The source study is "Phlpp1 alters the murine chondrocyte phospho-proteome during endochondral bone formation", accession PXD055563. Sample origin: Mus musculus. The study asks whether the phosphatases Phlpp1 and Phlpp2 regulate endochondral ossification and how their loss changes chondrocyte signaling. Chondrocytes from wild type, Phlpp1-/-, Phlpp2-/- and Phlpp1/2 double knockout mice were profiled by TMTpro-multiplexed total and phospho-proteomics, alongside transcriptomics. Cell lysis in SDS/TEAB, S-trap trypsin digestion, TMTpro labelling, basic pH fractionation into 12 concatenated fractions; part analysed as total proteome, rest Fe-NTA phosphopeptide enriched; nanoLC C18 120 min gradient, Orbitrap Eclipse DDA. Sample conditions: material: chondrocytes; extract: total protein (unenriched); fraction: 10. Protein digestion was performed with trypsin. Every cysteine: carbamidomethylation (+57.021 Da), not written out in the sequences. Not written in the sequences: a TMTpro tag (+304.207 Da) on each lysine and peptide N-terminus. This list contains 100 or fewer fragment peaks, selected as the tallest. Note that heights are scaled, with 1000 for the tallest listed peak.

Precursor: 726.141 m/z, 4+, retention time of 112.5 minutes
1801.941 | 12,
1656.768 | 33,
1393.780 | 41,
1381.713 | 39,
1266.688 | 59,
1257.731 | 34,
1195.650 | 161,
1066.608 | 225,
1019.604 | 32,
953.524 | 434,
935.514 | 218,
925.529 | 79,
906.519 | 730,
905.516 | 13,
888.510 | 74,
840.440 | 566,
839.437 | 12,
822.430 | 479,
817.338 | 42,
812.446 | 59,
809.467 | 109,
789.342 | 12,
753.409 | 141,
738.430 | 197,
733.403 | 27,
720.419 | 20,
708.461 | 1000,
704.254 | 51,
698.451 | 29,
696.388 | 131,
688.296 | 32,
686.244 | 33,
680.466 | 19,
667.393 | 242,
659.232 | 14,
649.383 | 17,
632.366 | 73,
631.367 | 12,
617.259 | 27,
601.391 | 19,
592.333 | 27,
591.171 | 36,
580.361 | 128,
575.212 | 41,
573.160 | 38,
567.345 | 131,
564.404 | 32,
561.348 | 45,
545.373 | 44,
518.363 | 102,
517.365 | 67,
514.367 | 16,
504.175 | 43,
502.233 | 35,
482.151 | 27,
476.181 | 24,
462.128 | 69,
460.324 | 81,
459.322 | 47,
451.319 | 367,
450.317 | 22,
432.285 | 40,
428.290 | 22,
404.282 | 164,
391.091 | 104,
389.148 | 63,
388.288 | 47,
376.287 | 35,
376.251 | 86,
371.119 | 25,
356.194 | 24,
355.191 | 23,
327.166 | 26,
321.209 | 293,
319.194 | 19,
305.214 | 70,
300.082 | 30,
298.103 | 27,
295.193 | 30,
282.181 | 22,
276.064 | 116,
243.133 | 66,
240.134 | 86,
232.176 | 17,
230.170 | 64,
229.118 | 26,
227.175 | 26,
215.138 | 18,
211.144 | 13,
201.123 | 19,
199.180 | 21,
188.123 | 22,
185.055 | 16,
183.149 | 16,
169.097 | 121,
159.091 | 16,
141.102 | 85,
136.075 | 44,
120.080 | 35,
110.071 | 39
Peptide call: VYEGSILEADCDILIPAASEK - very strong
Modifications: only the fixed ones | Molecular formula: C116[13C]14H211N25[15N]4O42S | Protein: Glutamate dehydrogenase 1, mitochondrial (Glud1, P26443) | Protein positions: 366-386 | Organism: Mus musculus | Precursor neutral mass: 2900.535 Da | Residues the ladder does not order: C11-D12
Peak annotations: Imm-Y = 136.075; internal-PA-CO = 141.102; internal-PA = 169.097; internal-IP-CO = 183.149; internal-IL-CO = 199.180; internal-SI = 201.123; internal-IP = 211.144; internal-LE-CO = 215.138; internal-IL = 227.175; internal-DI = 229.118; internal-PAA = 240.134; internal-LE = 243.133; internal-DC = 276.064; internal-IPA = 282.181; tag ion = 305.214; internal-PAAS = 327.166; a1 = 376.287; internal-CDI = 389.148; internal-DCD = 391.091; b1 = 404.282; y1 = 451.319; internal-ADCD = 462.128; internal-CDIL = 502.233; internal-DCDI = 504.175; b2 = 567.345; y2 = 580.361; y3-H2O = 649.383; y3 = 667.393; b3 = 696.388; y4-H2O = 720.419; y4 = 738.430; b4 = 753.409; y5 = 809.467; a5 = 812.446; b5-H2O = 822.430; b5 = 840.440; y6-H2O = 888.510; y6 = 906.519; a6 = 925.529; b6-H2O = 935.514; b6 = 953.524; y7 = 1019.604; b7 = 1066.608; b8 = 1195.650; b9 = 1266.688; b10 = 1381.713; b12 = 1656.768